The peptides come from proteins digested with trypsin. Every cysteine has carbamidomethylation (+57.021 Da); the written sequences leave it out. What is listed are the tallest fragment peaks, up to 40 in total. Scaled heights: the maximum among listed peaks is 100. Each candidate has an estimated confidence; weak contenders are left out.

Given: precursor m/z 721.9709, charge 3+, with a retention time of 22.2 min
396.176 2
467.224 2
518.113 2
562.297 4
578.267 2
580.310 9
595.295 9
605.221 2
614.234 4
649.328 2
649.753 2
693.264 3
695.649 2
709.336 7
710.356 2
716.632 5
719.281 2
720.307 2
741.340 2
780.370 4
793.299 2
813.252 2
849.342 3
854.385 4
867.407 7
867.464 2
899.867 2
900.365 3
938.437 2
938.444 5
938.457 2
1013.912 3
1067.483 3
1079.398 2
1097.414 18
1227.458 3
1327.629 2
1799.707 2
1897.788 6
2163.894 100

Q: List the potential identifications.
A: HEVTICNY(+79.97)EASANPADHR
Reliability: 0.99
Other contenders: n/a

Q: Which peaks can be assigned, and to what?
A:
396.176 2 ?
467.224 2 b4
518.113 2 CNY(+79.97) internal
562.297 4 b5-H2O
578.267 2 y5-NH3
580.310 9 b5
595.295 9 y5
605.221 2 b9-NH3 2+
614.234 4 ?
649.328 2 ?
649.753 2 ?
693.264 3 ?
695.649 2 ?
709.336 7 y6
710.356 2 ?
716.632 5 ?
719.281 2 b12-H2O 2+
720.307 2 ?
741.340 2 ?
780.370 4 y7
793.299 2 ?
813.252 2 ?
849.342 3 y14 2+
854.385 4 b7
867.407 7 y8
867.464 2 ?
899.867 2 y15 2+
900.365 3 y15 2+ isotope
938.437 2 ?
938.444 5 y9
938.457 2 ?
1013.912 3 y17 2+
1067.483 3 y10
1079.398 2 b8-H2O
1097.414 18 b8
1227.458 3 ?
1327.629 2 ?
1799.707 2 ?
1897.788 6 y16
2163.894 100 prec

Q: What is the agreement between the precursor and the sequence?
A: The calculated m/z equals 721.9686; accordingly, the error equals +3.1 ppm.